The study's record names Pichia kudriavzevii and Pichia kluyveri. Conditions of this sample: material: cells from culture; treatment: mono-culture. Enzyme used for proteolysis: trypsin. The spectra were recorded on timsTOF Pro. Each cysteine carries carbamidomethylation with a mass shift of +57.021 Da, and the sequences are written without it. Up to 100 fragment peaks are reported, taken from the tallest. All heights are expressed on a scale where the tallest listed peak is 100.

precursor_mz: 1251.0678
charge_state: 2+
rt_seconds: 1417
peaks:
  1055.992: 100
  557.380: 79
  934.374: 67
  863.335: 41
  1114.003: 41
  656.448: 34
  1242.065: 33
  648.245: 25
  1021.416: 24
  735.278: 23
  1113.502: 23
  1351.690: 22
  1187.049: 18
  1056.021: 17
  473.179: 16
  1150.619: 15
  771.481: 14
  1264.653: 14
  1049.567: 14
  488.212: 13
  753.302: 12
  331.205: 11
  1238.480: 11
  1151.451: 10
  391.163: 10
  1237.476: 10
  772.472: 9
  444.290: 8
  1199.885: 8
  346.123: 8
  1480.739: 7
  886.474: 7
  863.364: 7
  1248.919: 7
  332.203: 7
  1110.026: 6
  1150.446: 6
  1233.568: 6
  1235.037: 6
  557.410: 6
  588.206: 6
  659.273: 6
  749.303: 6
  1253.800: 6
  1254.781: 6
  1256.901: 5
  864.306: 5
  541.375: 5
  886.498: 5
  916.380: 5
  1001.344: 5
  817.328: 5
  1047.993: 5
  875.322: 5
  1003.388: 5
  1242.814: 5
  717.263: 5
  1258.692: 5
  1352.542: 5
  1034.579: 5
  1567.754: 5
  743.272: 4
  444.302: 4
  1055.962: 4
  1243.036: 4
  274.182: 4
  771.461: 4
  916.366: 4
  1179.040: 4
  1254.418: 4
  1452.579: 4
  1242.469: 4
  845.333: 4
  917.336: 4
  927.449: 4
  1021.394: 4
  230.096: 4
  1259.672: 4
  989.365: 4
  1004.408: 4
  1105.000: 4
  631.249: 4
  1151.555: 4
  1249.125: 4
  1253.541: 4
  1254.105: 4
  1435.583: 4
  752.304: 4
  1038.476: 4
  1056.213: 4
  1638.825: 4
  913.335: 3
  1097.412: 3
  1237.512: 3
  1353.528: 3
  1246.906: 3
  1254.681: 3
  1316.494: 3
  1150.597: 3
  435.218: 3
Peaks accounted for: 274.182 y2, 331.205 y3, 444.290 y4, 557.380 y5, 656.448 y6, 771.481 y7, 886.498 y8, 1049.567 y9, 1150.619 y10, 1264.653 y11, 1351.690 y12, 1480.739 y13, 1567.754 y14, 1638.825 y15, 927.449 y17++, 1055.992 y19++, 1113.502 y20++, 1187.049 y21++, 391.163 b4, 488.212 b5, 648.245 b6, 735.278 b7, 863.335 b8, 934.374 b9, 1021.394 b10, 1150.446 b11, 1237.476 b12, 1452.579 b14, 1105.000 y20-NH3++, 717.263 b7-H2O, 845.333 b8-H2O, 916.366 b9-H2O, 917.336 b9-NH3, 1003.388 b10-H2O, 1242.065 precursor-H2O++, 473.179 internal PCSQ, 631.249 internal PCSQAS, 1114.003 y20++ isotope, 1238.480 b12 isotope
What it could be:
* GAFDPCSQASESNTYDDVLLGVR	99%
Modifications: only the fixed ones | Monoisotopic mass: 2500.1176 Da | Mass error: +1.4 ppm | Explained intensity: 68% | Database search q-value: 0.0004 | Measured neutral mass: 2500.121 Da